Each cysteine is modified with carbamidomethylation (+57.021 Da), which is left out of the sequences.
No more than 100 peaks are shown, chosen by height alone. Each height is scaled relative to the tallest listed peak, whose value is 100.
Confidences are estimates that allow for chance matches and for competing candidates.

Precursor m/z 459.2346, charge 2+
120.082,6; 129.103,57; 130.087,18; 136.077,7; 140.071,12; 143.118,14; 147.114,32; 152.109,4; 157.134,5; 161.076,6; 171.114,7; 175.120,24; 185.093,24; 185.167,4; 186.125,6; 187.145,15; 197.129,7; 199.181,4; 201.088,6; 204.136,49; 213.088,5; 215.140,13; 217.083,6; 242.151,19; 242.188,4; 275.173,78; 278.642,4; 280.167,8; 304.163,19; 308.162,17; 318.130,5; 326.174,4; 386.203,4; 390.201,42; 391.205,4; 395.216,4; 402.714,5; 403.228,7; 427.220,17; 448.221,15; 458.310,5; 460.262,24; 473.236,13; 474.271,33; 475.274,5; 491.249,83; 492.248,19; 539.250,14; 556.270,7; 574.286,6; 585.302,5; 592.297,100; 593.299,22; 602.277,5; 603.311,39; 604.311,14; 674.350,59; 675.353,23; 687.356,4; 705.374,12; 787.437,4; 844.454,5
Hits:
1) (-17.03)-QTLTTDAGK: 99%
Modified residues: cyclisation to pyroglutamate on the N-terminus; Share of listed intensity explained: 60%
Peaks accounted for:
y1-18	129.103
y1-17	130.087
y1	147.114
a2	185.093
y2-18	186.125
int. TL-28	187.145
int. TL-18	197.129
y2	204.136
b2	213.088
int. TL	215.140
int. TD	217.083
y3	275.173
b3-18	308.162
int. TTD	318.130
b3	326.174
y4	390.201
y4 isotope	391.205
b4	427.220
y5-18	473.236
y5	491.249
y5 isotope	492.248
y6-18	574.286
y6	592.297
y6 isotope	593.299
y7	705.374

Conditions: The sample under study is from Arabidopsis thaliana. The digestion used trypsin. Mass spectrometer: Q Exactive.